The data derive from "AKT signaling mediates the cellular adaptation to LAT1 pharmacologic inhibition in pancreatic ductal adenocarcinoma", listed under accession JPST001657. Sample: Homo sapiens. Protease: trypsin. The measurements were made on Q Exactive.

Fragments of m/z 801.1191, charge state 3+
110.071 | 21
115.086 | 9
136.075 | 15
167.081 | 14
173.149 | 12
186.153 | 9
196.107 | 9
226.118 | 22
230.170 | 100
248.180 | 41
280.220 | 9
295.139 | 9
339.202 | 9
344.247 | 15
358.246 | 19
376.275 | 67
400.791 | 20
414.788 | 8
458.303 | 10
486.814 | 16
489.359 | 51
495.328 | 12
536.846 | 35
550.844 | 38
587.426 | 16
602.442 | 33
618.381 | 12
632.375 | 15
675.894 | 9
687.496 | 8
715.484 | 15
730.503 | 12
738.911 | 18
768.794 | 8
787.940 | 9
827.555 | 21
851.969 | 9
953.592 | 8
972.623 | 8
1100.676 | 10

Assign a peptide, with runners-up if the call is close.
1) [+229.1629]-K[+229.1629]QISGQYSGS[+79.9663]PQLLK[+229.1629]: 98%

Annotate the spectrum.
136.075 is imm(Y), 226.118 is int PQ, 230.170 is tag ion, 339.202 is int PQL, 358.246 is b2++, 376.275 is y1, 414.788 is b3++, 458.303 is b4++, 486.814 is b5++, 489.359 is y2, 550.844 is b6++, 587.426 is b1, 602.442 is y3, 632.375 is b7++, 675.894 is b8++, 687.496 is a2, 715.484 is b2, 730.503 is y4, 738.911 is b10-H3PO4++, 827.555 is y5, 953.592 is y7-H3PO4, 972.623 is b5, 1100.676 is b6

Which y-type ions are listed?
y1, y2, y3, y4 and y5.

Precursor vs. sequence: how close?
Against the calculated m/z of 801.1202, the error is -1.3 ppm.